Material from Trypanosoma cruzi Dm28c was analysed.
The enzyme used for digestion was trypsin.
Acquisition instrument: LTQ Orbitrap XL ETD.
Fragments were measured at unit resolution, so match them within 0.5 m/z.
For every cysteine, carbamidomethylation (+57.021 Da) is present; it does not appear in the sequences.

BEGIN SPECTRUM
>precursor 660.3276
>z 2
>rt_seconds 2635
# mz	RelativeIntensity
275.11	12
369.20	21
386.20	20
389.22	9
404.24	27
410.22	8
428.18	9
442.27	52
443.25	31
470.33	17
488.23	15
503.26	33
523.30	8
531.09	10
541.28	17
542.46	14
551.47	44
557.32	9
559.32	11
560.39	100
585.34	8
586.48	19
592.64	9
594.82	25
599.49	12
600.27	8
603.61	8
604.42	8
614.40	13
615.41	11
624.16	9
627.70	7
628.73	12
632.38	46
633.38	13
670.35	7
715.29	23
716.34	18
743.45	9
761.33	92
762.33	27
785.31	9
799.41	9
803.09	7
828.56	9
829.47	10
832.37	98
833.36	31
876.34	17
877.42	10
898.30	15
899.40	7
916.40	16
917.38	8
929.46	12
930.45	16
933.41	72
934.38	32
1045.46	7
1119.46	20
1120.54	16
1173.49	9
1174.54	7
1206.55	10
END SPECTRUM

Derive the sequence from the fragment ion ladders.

Neutral mass 1318.641 Da (precursor m/z 660.3276, 2+).

y ladder (C-terminus first), start = water + proton (19.018):
y2 275.11: +256.09 = a mass that would fit K/Q + K/Q
y3 404.24: +129.13 = E
y4 503.26: +99.02 = V
y5 632.38: +129.12 = E
y6 761.33: +128.95 = E
y7 832.37: +71.04 = A
y8 933.41: +101.04 = T
y9 1119.46: +186.05 = W
y10 1206.55: +87.09 = S
Step from the final y ion to the whole peptide (MH+): 113.10 = L/I

In the b series, reading runs from the N-terminus and begins at a proton (1.007):
b? 488.23: +487.22 = a gap (residues unknown)
b? 559.32: +71.09 = A
b? 916.40: +357.08 = a gap (residues unknown)
b? 1045.46: +129.06 = E
b? 1173.49: +128.03 = K/Q
Final b -> MH+ less water: 128.15 = K/Q

So the match is LSWTAEEVEQK, and its mass works out to 1318.640 Da. These steps cannot tell L from I or K from Q.

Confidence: confident
Peak labels: y2 275.11 | y3 404.24 | y4 503.26 | y5 632.38 | y6 761.33 | y7 832.37 | y8 933.41 | y9 1119.46 | y9++ 560.39 | y10 1206.55 | b4 488.23 | b5 559.32 | b8 916.40 | b9 1045.46 | b10 1173.49 | y3-H2O 386.20 | b3-H2O 369.20 | b5-H2O 541.28 | b6-H2O 670.35 | b7-H2O 799.41 | b8-H2O 898.30 | y5 M+1 633.38 | y6 M+1 762.33 | y7 M+1 833.36 | b8 M+1 917.38 | y8 M+1 934.38 | y9 M+1 1120.54 | b10 M+1 1174.54